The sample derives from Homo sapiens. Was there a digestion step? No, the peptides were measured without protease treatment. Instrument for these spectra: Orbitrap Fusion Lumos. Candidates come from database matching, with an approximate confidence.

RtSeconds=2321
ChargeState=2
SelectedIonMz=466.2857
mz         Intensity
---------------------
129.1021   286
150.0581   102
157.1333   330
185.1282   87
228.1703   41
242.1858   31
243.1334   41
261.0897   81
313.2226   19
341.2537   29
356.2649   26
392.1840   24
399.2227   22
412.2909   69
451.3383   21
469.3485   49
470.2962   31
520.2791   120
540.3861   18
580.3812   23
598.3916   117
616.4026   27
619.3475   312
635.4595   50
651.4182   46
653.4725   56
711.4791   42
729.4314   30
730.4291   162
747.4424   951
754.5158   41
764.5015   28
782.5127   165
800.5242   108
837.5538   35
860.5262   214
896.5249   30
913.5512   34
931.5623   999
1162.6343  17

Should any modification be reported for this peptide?
No, nothing to report.

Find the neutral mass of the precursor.
Mass (neutral) 930.557 Da, computed as (m/z − 1.00728) × 2.

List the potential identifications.
ALKVKLEM
P(correct): 99%
Not ruled out: none

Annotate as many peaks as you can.
| m/z | ion |
|---|---|
| 150.0581 | y1 |
| 157.1333 | a2 |
| 185.1282 | b2 |
| 228.1703 | internal KV |
| 242.1858 | internal LK |
| 243.1334 | internal LE |
| 261.0897 | y2-H2O |
| 313.2226 | b3 |
| 341.2537 | internal LKV |
| 356.2649 | internal KVK |
| 392.1840 | y3 |
| 412.2909 | b4 |
| 469.3485 | internal LKVK |
| 470.2962 | internal VKLE |
| 520.2791 | y4 |
| 540.3861 | b5 |
| 619.3475 | y5 |
| 635.4595 | b6-H2O |
| 653.4725 | b6 |
| 729.4314 | y6-H2O |
| 747.4424 | y6 |
| 754.5158 | a7 |
| 764.5015 | b7-H2O |
| 782.5127 | b7 |
| 860.5262 | y7 |
| 931.5623 | precursor |

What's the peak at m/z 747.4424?
The m/z 747.4424 peak is y6, meaning the last 6 residues (KVKLEM), charge 1+.

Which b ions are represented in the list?
b2, b3, b4, b5, b6 and b7.